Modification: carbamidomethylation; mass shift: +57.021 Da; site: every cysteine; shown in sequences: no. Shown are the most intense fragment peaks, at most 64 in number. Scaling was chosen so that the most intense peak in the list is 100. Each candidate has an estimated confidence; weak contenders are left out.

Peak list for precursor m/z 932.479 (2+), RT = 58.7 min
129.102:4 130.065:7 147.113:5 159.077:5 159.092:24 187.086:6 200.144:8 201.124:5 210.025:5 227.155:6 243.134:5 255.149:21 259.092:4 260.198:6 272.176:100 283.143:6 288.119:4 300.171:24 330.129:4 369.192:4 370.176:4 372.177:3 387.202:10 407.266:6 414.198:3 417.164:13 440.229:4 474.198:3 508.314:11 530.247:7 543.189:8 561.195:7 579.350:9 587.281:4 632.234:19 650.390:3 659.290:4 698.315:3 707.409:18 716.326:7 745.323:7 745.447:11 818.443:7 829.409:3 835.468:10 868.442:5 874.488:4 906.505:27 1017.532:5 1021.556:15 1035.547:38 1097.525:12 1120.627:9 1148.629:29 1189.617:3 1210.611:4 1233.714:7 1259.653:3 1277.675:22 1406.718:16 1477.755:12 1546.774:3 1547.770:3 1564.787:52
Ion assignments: y1-H2O (129.102) | y1 (147.113) | int. SA (159.077) | Imm-W (159.092) | int. IS (201.124) | int. EI (243.134) | int. EE (259.092) | y2 (260.198) | a2 (272.176) | int. SAE (288.119) | b2 (300.171) | int. AEE (330.129) | b3-H2O (369.192) | int. EEI (372.177) | b3 (387.202) | y3 (407.266) | int. SAEE (417.164) | b4-H2O (440.229) | y4 (508.314) | y5 (579.350) | b5 (587.281) | y6 (650.390) | b6-H2O (698.315) | y7 (707.409) | b6 (716.326) | y8-NH3 (818.443) | b7 (829.409) | y8 (835.468) | y9 (906.505) | y10-H2O (1017.532) | y10 (1035.547) | y11 (1148.629) | y12-H2O (1259.653) | y12 (1277.675) | y13 (1406.718) | y14 (1477.755) | y15-H2O (1546.774) | y15-NH3 (1547.770) | y15 (1564.787)
Putative peptide: WISAEEIEAQGAATFLK
Conf.: 0.99
Elemental formula: C85H130N20O27; Matched intensity: 73%; Bond coverage: 15 of 16; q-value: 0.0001; Precursor neutral mass: 1862.943 Da; Residues the ladder does not order: W1-I2

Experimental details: The sample comes from Synechocystis sp. PCC 6803 substr. GT-I. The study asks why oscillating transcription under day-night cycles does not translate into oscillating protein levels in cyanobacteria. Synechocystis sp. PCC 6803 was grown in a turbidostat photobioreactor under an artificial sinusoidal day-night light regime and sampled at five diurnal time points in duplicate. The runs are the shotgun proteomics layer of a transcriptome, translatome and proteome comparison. Conditions of this sample: strain: PCC 6803 substrain GT-I; material: cells; medium: BG-11; setting: turbidostat photobioreactor, artificial day-night light regime, 7% CO2. Protease for the digest: trypsin. Spectra from Q Exactive HF, fragmentation method HCD.